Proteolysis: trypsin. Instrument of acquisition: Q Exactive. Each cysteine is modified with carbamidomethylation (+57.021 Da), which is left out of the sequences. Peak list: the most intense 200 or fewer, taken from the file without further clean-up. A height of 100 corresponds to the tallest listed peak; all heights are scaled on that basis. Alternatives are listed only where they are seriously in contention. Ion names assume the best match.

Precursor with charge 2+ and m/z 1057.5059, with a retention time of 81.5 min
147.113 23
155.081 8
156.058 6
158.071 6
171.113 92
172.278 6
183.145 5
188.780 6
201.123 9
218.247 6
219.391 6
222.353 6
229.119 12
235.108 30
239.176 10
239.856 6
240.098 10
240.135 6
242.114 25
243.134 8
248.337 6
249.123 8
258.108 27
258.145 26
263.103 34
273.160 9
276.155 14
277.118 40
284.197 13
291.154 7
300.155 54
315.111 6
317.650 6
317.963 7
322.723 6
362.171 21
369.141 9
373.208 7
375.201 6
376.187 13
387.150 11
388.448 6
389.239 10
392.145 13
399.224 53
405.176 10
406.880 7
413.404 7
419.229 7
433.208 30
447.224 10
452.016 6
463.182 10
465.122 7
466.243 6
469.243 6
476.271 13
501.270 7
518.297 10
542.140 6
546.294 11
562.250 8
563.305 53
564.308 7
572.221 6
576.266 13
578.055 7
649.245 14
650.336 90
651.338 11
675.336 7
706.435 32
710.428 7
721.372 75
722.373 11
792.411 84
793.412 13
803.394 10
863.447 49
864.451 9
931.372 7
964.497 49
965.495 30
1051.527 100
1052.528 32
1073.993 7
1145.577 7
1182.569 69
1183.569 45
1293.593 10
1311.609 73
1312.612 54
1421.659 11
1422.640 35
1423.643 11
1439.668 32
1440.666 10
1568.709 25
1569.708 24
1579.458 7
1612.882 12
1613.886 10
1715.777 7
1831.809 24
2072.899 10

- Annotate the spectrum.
  147.113 y1, 171.113 b2, 201.123 int. SL, 229.119 int. LD, 235.108 int. DF-CO, 240.098 int. EQ-H2O, 243.134 int. LE, 249.123 int. FE-CO, 258.108 int. EQ, 258.145 y2-H2O, 263.103 int. DF, 276.155 y2, 277.118 int. FE, 284.197 b3, 300.155 int. ALD, 369.141 int. EQE-H2O, 376.187 int. LDF, 387.150 int. EQE, 389.239 y3, 392.145 int. DFE, 399.224 b4, 405.176 int. FEQ, 447.224 int. ALDF, 476.271 y4, 518.297 a5, 546.294 b5, 563.305 y5, 564.308 y5 M+1, 650.336 y6, 651.338 y6 M+1, 675.336 b6, 721.372 y7, 722.373 y7 M+1, 792.411 y8, 793.412 y8 M+1, 803.394 b7, 863.447 y9, 864.451 y9 M+1, 964.497 y10, 965.495 y10 M+1, 1051.527 y11, 1052.528 y11 M+1, 1182.569 y12, 1183.569 y12 M+1, 1293.593 y13-H2O, 1311.609 y13, 1312.612 y13 M+1, 1421.659 y14-H2O, 1422.640 y14-NH3, 1423.643 y14-NH3 M+1, 1439.668 y14, 1440.666 y14 M+1, 1568.709 y15, 1569.708 y15 M+1, 1715.777 y16

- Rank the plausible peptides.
  VALDFEQEMSTAAASSSLEK (prob. 0.99)

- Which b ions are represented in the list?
  b2, b3, b4, b5, b6 and b7.

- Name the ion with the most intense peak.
  Assignment for m/z 1051.527: y11, i.e. the last 11 residues (STAAASSSLEK), charge 1+.

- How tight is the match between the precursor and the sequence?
  The m/z should be 1057.5015 in theory, so the error is +4.1 ppm.